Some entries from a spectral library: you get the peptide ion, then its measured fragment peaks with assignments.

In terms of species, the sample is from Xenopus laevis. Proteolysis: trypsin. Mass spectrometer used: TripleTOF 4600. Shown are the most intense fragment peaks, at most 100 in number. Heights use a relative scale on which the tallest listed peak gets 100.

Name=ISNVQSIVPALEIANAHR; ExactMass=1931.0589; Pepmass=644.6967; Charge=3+
- [202.0892,6]
- [214.1218,4] int. NV
- [282.1765,5]
- [283.1581,6]
- [297.1556,11] b3-H2O
- [301.1576,9]
- [311.1780,4]
- [312.1731,6] y2
- [315.1612,13] b3
- [329.1715,6]
- [341.1728,4]
- [367.1802,4]
- [369.2469,5]
- [383.2249,6] y3
- [386.2440,12] a4
- [396.1997,4]
- [410.2223,4]
- [411.2202,18]
- [414.2372,9] b4
- [428.2479,9]
- [429.2385,6]
- [497.2620,20] y4
- [507.2709,6]
- [524.3025,5]
- [542.2730,6]
- [568.2948,36] y5
- [612.3387,6]
- [629.3366,5] b6
- [639.3793,4]
- [681.3817,22] y6
- [683.3858,3]
- [696.3983,10]
- [711.3812,5]
- [780.4252,4]
- [792.3961,4] y7-H2O
- [810.4278,33] y7
- [824.4644,5] b8-NH3
- [841.5204,5]
- [866.9656,3]
- [892.5045,3]
- [906.4868,4] y8-NH3
- [910.4930,4]
- [923.5051,17] y8
- [994.5565,14] y9
- [1039.5441,4]
- [1073.5912,3] y10-H2O
- [1074.5729,5] y10-NH3
- [1091.6002,36] y10
- [1091.6050,100]
- [1190.6769,20] y11
- [1190.6895,25]
- [1288.7078,3]
- [1303.7599,3] y12
- [1390.8027,2] y13
- [1500.8701,19]
- [1518.8586,18] y14
- [1628.8898,4]
//
Confidence: 99%

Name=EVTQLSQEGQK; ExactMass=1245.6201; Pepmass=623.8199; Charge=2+
- [201.1246,30] a2
- [211.1065,6] b2-H2O
- [212.1039,6] int. TQ-H2O
- [229.1194,7] b2
- [230.1142,30] int. TQ
- [258.1379,5]
- [294.1479,7]
- [298.1492,5]
- [311.1769,6]
- [312.1575,19] b3-H2O
- [315.1438,5]
- [329.1862,8]
- [330.1729,5]
- [332.1913,16] y3
- [343.2004,6] int. TQL
- [422.2034,13]
- [440.2144,14] b4-H2O
- [443.2233,5] y4-H2O
- [458.2303,8] b4
- [461.2368,20] y4
- [553.2950,5] b5-H2O
- [569.2549,4]
- [571.2983,8]
- [572.2751,18] y5-NH3
- [589.2941,18] y5
- [642.3082,2]
- [643.2924,2]
- [658.3369,3] b6
- [659.3345,5]
- [676.3300,100] y6
- [771.3958,3] y7-H2O
- [772.3979,5] y7-NH3
- [789.4160,87] y7
- [855.3965,2]
- [882.4462,1]
- [883.4362,3]
- [897.4651,3]
- [899.4614,13] y8-H2O
- [900.4513,28] y8-NH3
- [917.4712,28] y8
- [965.4801,3]
- [983.5264,5]
- [1000.5020,8] y9-H2O
- [1001.5070,9] y9-NH3
- [1018.5197,68] y9
- [1100.5555,1] y10-NH3
- [1211.5979,3]
- [1228.6255,5]
- [1245.6326,14]
//
Confidence: 99%

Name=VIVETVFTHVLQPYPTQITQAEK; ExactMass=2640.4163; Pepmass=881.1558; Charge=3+
- [201.1188,6]
- [209.1249,5]
- [213.1586,32] b2
- [229.1182,5]
- [230.1205,6]
- [233.1286,17]
- [237.1351,6]
- [239.1130,5]
- [261.1237,10]
- [267.1903,5]
- [309.1548,8]
- [312.1909,14]
- [327.1693,14] int. PTQ
- [330.1642,7] y3-NH3
- [338.1823,6] int. THV
- [347.1924,10] y3
- [386.1909,5]
- [411.2167,5]
- [412.2358,5]
- [430.2085,8]
- [440.2565,10] int. PTQI
- [441.2621,10] b4
- [449.2377,5]
- [457.2471,7] y4-H2O
- [458.2374,5] y4-NH3
- [459.2279,7] int. PYPT
- [468.2171,5]
- [471.2640,5]
- [478.2711,5]
- [485.2538,12] int. VFTH
- [509.2818,5]
- [515.2651,5]
- [523.2903,6]
- [524.3032,13] b5-H2O
- [525.2969,5]
- [541.3165,6]
- [542.3088,8] b5
- [576.3018,22] y5
- [579.3229,9]
- [584.3217,8]
- [586.3140,5]
- [587.2877,7] int. PYPTQ
- [598.3391,7]
- [623.3718,11] b6-H2O
- [642.3551,6]
- [669.3646,13] int. PTQITQ
- [672.3697,5] y6-NH3
- [677.3456,5]
- [685.3822,8]
- [689.3934,9] y6
- [697.3815,9]
- [700.3799,8]
- [726.4016,5]
- [727.3955,8]
- [740.4047,8]
- [768.3756,5]
- [786.4302,8]
- [796.4142,12]
- [800.4241,12] y7-NH3
- [814.4213,21]
- [817.4577,12] y7
- [825.4666,10]
- [851.4472,6]
- [869.4581,5]
- [871.4984,5] b8-H2O
- [885.4920,7]
- [913.4938,19]
- [918.4950,11] y8
- [926.5208,6]
- [927.5082,16] y16++
- [929.4868,7]
- [998.5702,12] a9
- [1008.5744,12] b9-H2O
- [1015.5490,14] y9
- [1015.5583,100]
- [1025.5532,6]
- [1026.5768,26] b9
- [1055.5756,15]
- [1097.6329,5]
- [1125.6456,26] b10
- [1129.5623,9]
- [1154.6381,23]
- [1178.6245,11] y10
- [1238.7341,26] b11
- [1255.7649,8]
- [1257.6851,10]
- [1267.7162,7]
- [1275.6687,13] y11
- [1275.6818,63]
- [1366.8025,34] b12
- [1385.7126,7] y12-H2O
- [1386.7285,17] y12-NH3
- [1414.7714,5]
- [1516.8646,13]
- [2183.1663,5] y19-H2O
- [2200.0615,6]
- [2201.1780,8] y19
- [2330.2468,9] y20
- [2411.3589,9]
- [2429.2693,22] y21
//
Confidence: 99%

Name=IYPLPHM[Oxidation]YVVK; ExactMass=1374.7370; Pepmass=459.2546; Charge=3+
- [211.1427,11]
- [212.1380,5]
- [235.1213,10] int. PH
- [249.1595,56] a2
- [251.1093,15]
- [261.1075,6]
- [277.1573,20] b2
- [279.1018,8]
- [318.1710,6]
- [396.7136,9] y6++
- [445.2368,50] y7++
- [457.2662,6]
- [467.2357,8]
- [508.3209,9] y4
- [554.2988,18]
- [591.3490,8]
- [623.3287,7] y10-NH3++
- [641.3270,34]
- [644.2856,7]
- [645.2800,2]
- [646.2907,5]
- [679.3545,4]
- [702.4068,5]
- [727.3176,3]
- [738.4782,3]
- [743.3440,6]
- [792.4149,5] y6
- [803.4153,3]
- [805.4343,6]
- [825.4679,15] y7-CH4SO
- [825.4751,11]
- [889.4689,38] y7
- [953.5238,3]
- [1035.6249,12]
- [1099.6090,100] y9
- [1100.6324,9]
- [1262.6642,17] y10
//
Confidence: 99%